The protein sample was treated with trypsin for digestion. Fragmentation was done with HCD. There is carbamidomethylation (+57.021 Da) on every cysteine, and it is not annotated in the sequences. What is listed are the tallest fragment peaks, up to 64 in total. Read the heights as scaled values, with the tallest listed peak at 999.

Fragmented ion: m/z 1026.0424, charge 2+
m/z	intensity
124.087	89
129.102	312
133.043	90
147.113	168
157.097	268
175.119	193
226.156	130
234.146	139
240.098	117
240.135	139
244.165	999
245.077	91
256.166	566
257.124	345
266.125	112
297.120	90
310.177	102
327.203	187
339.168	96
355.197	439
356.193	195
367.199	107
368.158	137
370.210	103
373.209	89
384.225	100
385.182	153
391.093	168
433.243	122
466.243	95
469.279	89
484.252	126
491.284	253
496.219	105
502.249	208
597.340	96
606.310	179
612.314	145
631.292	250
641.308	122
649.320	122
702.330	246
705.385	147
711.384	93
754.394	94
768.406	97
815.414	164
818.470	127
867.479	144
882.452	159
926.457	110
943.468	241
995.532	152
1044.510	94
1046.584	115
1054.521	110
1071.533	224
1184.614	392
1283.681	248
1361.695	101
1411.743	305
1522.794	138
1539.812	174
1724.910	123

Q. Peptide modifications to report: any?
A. Yes, the peptide bears carbamylation on the N-terminus.

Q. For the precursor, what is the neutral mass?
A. 2050.070 Da, obtained as 2 × (m/z − 1.00728).

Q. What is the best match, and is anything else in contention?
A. [Carbamyl]-LVAGQQQVLQQLAEEEPK
Estimated confidence: 0.99

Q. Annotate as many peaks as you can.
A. 129.102 (a1); 147.113 (y1); 157.097 (b1); 226.156 (y2-H2O); 244.165 (y2); 256.166 (b2); 257.124 (internal QQ); 327.203 (b3); 355.197 (y3-H2O); 356.193 (internal QQV); 370.210 (internal LQQ); 373.209 (y3); 384.225 (b4); 385.182 (internal QQQ); 469.279 (internal QQVL); 484.252 (internal QQQV); 502.249 (y4); 631.292 (y5); 702.330 (y6); 768.406 (b7); 815.414 (y7); 943.468 (y8); 1071.533 (y9); 1184.614 (y10); 1283.681 (y11); 1411.743 (y12); 1539.812 (y13)

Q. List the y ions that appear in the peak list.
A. y1, y2, y3, y4, y5, y6, y7, y8, y9, y10, y11, y12 and y13.